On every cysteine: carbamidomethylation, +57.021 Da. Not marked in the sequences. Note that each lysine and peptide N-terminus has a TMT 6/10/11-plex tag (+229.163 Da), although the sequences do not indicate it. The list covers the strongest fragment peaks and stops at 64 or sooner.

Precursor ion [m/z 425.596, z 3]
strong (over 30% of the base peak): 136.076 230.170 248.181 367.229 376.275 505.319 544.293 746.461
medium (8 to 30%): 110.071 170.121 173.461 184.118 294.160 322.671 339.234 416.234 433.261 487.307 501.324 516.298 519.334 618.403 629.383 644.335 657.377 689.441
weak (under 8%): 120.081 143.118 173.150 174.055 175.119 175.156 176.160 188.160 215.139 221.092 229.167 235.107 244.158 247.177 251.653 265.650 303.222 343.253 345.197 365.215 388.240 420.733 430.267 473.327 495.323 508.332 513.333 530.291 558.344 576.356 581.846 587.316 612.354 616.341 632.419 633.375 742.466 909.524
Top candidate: DAQILEK
Certainty: 0.99
Close rivals: none close
Chemical formula: C51[13C]8H101N11[15N]2O17 | Monoisotopic mass: 1273.7647 Da | Matched intensity: 39% | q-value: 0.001 | Source protein: Cilia- and flagella-associated protein 45 (CFAP45, Q9UL16) | Position in protein: 208-214 | Taxon: Homo sapiens | Measured neutral mass: 1273.766 Da | Residues the ladder does not order: none
Interpreted peaks: 230.17: whole tag, 244.16: y2-18^2, 345.20: b1, 376.28: y1, 388.24: a2, 416.23: b2, 487.31: y2-18, 505.32: y2, 516.30: a3, 544.29: b3, 618.40: y3, 629.38: a4, 657.38: b4

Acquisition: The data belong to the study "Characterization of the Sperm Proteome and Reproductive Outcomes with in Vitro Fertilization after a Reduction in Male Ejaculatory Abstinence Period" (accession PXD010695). Organism: Homo sapiens. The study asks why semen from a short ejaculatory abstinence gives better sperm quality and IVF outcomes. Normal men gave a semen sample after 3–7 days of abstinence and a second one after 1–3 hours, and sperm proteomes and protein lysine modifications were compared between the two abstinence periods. Sample details: material: sperm from semen; clinical group: normal. The protease here was trypsin. Mass spectrometer Orbitrap Fusion, fragmentation HCD.